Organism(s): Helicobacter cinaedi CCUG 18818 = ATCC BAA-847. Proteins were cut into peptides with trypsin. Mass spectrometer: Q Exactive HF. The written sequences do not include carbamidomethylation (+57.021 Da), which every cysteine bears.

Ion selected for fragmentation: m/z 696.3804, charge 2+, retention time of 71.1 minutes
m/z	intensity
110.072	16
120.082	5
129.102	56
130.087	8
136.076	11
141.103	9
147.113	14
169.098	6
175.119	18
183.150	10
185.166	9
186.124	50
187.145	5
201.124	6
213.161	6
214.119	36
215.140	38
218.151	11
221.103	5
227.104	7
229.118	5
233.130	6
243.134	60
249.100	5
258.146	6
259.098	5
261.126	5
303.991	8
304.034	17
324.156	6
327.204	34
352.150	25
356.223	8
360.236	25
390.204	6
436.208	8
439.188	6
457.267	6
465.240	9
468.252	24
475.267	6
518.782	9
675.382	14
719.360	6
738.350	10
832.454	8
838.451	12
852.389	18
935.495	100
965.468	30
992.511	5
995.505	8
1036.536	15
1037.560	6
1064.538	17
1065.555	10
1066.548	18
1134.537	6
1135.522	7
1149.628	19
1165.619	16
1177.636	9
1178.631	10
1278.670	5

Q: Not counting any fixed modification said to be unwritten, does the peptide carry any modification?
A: None.

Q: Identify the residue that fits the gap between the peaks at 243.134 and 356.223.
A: Here the gap is 113.089, a match for leucine or isoleucine (L/I) with its residue mass of 113.084.

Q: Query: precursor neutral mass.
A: First m/z − 1.00728, then × 2: 1390.746 Da.

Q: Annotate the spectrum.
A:
175.119: y1
360.236: y3
475.267: y4
675.382: y6
838.451: y7
935.495: y8
468.252: y8++
1036.536: y9
518.782: y9++
1149.628: y10
1278.670: y11
243.134: b2
356.223: b3
457.267: b4
215.140: a2
136.076: imm. Y

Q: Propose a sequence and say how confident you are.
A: IELTPYSLDKGR [99%]